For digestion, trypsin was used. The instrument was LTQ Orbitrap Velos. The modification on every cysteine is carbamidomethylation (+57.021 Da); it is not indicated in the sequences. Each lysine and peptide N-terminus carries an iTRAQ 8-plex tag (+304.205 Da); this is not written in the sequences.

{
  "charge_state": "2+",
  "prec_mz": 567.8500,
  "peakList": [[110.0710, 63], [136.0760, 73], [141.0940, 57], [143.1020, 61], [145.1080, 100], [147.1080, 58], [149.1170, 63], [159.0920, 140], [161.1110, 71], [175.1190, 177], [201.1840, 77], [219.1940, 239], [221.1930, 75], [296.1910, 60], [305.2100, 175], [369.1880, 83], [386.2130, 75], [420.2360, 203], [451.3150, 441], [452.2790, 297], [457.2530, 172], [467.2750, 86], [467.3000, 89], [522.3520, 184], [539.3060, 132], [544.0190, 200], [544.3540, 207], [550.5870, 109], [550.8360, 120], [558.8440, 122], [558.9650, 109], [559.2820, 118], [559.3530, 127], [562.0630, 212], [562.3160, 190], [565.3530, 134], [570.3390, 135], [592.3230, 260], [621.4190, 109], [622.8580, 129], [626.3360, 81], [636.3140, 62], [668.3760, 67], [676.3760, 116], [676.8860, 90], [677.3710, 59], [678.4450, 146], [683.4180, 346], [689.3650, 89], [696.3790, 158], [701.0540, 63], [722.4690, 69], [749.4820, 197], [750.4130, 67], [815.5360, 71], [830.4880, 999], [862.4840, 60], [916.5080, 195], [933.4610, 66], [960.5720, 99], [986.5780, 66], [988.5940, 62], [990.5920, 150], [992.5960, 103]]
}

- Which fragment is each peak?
  683.4180 = y6 | 452.2790 = b1 | 749.4820 = b4 | 175.1190 = y1 | 305.2100 = cleaved tag | 457.2530 = y4 | 678.4450 = b3 | 570.3390 = y5 | 558.8440 = prec-H2O++ | 960.5720 = b6 | 369.1880 = y3-NH3 | 386.2130 = y3

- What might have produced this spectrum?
  FLLAPNR (0.98)

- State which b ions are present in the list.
  b1, b3, b4 and b6.

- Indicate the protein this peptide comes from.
  S1 motif domain-containing protein (PHATRDRAFT_47879, B7G582), residues 716 to 722.